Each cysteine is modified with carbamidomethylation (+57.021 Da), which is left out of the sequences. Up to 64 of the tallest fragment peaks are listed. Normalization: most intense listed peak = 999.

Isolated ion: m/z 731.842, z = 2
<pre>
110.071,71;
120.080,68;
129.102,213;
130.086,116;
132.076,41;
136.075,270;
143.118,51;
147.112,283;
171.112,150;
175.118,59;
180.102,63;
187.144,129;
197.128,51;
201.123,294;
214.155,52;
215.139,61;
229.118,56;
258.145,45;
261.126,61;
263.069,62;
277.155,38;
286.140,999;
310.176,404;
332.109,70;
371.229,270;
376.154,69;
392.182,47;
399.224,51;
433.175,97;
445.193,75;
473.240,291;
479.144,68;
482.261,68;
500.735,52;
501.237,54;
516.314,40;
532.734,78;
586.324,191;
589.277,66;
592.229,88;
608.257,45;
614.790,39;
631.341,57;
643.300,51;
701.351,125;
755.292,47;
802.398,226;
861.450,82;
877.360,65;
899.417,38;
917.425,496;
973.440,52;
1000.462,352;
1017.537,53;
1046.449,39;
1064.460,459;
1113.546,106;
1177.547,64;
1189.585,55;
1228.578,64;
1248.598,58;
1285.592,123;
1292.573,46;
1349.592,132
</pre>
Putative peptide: LGDIM(ox)DTDLYYK
Est. probability: 0.99
Mods: oxidation on M5
Formula: C65H99N13O23S
Calculated mass: 1461.6697 Da
Explained intensity: 85%
Neutral mass: 1461.669 Da
Order not fixed by the main ion series: none
Fragment annotation:
m/z 129.102: y1-H2O
m/z 130.086: y1-NH3
m/z 136.075: Imm-Y
m/z 143.118: a2
m/z 147.112: y1
m/z 171.112: b2
m/z 201.123: internal-DI-CO
m/z 229.118: internal-DI
m/z 258.145: a3
m/z 261.126: internal-IM(ox)
m/z 263.069: internal-M(ox)D
m/z 277.155: internal-LY
m/z 286.140: b3
m/z 310.176: y2
m/z 332.109: internal-DTD
m/z 371.229: a4
m/z 376.154: internal-DIM(ox)
m/z 392.182: internal-DLY
m/z 399.224: b4
m/z 433.175: internal-GDIM(ox)
m/z 445.193: internal-DTDL
m/z 473.240: y3
m/z 479.144: internal-M(ox)DTD
m/z 482.261: b5-CH4SO
m/z 500.735: y8-CH4SO²⁺
m/z 501.237: y8-CH4SO²⁺+i
m/z 532.734: y8²⁺
m/z 586.324: y4
m/z 589.277: y9²⁺
m/z 701.351: y5
m/z 802.398: y6
m/z 877.360: b8
m/z 899.417: y7-H2O
m/z 917.425: y7
m/z 1000.462: y8-CH4SO
m/z 1046.449: y8-H2O
m/z 1064.460: y8
m/z 1113.546: y9-CH4SO
m/z 1177.547: y9
m/z 1228.578: y10-CH4SO
m/z 1285.592: y11-CH4SO
m/z 1292.573: y10
m/z 1349.592: y11

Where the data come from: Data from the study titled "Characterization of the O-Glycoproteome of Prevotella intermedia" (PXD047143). The sample comes from Prevotella intermedia ATCC 25611 = DSM 20706. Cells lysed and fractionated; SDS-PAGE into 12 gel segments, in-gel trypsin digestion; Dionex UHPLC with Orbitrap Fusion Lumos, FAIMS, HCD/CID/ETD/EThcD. Recorded for this sample: strain: ATCC 25611. The digestion used trypsin. Analysis was carried out on Orbitrap Fusion Lumos.